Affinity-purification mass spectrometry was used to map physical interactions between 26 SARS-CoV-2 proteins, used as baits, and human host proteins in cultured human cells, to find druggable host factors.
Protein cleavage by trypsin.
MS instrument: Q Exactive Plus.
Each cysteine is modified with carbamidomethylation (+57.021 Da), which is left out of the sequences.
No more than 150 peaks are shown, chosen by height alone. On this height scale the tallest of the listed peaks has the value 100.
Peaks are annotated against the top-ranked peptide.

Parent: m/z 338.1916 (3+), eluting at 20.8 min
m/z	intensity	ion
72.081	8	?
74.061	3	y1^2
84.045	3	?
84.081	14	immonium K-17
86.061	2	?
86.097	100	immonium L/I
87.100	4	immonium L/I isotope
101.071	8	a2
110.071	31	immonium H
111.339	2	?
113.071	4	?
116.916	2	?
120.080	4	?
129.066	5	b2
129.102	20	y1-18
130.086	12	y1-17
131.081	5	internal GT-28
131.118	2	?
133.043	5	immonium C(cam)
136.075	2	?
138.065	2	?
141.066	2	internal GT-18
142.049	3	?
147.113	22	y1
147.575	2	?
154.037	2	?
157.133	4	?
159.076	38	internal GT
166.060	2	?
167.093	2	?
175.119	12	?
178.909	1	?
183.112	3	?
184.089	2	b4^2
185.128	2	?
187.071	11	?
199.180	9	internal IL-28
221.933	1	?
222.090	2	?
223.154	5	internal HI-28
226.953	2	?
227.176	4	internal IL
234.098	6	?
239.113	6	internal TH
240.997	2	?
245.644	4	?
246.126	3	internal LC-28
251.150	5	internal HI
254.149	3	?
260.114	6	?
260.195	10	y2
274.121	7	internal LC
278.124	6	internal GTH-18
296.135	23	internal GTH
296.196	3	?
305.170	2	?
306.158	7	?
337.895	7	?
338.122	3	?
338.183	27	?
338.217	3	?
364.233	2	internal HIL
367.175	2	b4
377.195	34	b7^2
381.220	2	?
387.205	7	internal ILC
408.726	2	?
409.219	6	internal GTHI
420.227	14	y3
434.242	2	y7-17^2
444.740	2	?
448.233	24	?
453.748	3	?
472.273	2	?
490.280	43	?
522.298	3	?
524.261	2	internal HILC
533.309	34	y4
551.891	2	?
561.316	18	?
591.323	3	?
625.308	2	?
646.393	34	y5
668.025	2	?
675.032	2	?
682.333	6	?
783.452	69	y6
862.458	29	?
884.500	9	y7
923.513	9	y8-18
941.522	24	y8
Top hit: AGTHILCIK
Match confidence: 0.99
PTMs: only the fixed ones
Share of listed intensity explained: 67%
Bond coverage: 8 of 8
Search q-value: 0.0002
Measured neutral mass: 1011.553 Da